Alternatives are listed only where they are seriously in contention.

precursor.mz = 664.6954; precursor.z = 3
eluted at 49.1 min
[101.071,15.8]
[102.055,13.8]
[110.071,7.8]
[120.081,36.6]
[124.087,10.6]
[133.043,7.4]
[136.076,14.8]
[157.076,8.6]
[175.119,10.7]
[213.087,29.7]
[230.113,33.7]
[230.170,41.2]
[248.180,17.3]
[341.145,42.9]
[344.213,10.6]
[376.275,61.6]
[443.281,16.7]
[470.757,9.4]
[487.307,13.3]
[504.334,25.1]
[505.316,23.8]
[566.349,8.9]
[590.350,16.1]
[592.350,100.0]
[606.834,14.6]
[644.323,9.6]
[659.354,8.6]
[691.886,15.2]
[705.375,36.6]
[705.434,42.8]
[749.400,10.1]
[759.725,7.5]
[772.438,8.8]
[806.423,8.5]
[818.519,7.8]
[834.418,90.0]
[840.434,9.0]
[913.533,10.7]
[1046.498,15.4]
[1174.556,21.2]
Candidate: [TMT6plex]-NVFDEPDQLISEK[TMT6plex] (99%)
Modified residues: a TMT 6/10/11-plex tag on the N-terminus and a TMT 6/10/11-plex tag on K13
Theoretical neutral mass: 1991.0617 Da
Bond coverage: 11 of 12
Order not fixed by the main ion series: P6-D7
Identified fragments: 376.275: y1, 505.316: y2, 592.350: y3, 705.434: y4, 818.519: y5, 344.213: b1, 443.281: b2, 590.350: b3, 705.375: b4, 834.418: b5, 1046.498: b7, 1174.556: b8, 487.307: y2-H2O, 806.423: a5, 213.087: int. PD, 341.145: int. PDQ, 101.071: Q immonium, 102.055: E immonium, 120.081: F immonium, 230.170: whole tag

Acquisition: Sample species: Eriocheir sinensis. Experimental condition: material: androgenic gland. Protein digestion was performed with trypsin. Note that the data were acquired on Q Exactive HF with HCD fragmentation.